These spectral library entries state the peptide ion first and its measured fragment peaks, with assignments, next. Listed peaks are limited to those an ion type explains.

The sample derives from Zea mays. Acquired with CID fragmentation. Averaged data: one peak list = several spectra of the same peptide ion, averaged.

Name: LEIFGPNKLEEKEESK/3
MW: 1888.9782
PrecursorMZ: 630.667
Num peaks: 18
215.132 178 a2
363.180 118 y3
450.244 74 b8(2+)
549.950 333 y14(3+)
603.301 80 y5-17
617.312 120 y10(2+)
624.991 79 prec-17(3+)
665.830 130 y11(2+)
685.347 92 y12-18(2+)
685.831 180 y12-17(2+)
694.347 882 y12(2+)
749.362 177 y6
767.881 854 y13(2+)
768.379 999 y13(2+)+i
815.424 103 y14-18(2+)
824.424 793 y14(2+)
878.399 104 y7
888.942 422 y15(2+)
Probability: 99%

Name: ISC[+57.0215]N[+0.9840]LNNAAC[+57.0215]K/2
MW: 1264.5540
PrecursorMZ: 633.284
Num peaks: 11
343.138 300 b3-18
533.216 541 y9(2+)
576.734 415 y10(2+)
624.770 111 prec-17(2+)
660.276 108 y6-17
677.298 964 y6
703.303 122 b6
773.355 114 y7-17
905.397 999 y8
1065.432 729 y9
1152.459 260 y10
Probability: 99%

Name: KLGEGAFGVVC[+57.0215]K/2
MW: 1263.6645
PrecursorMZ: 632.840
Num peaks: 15
307.138 864 y2
428.238 249 b4
505.273 152 y4
562.290 537 y5
563.303 194 y5+i
624.317 317 prec-17(2+)
760.388 429 b8
831.459 532 a9
837.419 439 y8
859.456 432 b9
958.518 707 b10
966.450 158 y9
1023.478 992 y10
1024.487 999 y10+i
1136.558 442 y11
Probability: 99%

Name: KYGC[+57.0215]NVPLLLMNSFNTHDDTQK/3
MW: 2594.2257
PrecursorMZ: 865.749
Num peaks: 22
376.214 288 y3
523.271 350 b9(2+)
579.811 422 b10(2+)
606.264 378 y5
653.776 436 y11(2+)
719.297 353 y12(2+)
722.318 854 b6
737.363 241 b13-17(2+)
743.321 403 y6
745.867 282 b13(2+)
775.839 291 y13(2+)
844.369 421 y7
859.731 298 prec-18(3+)
860.066 999 prec-17(3+)
932.451 591 b8
937.450 406 y16(2+)
958.410 484 y8
1045.539 737 b9
1105.476 254 y9
1158.619 332 b10
1192.507 285 y10
1306.552 301 y11
Probability: 99%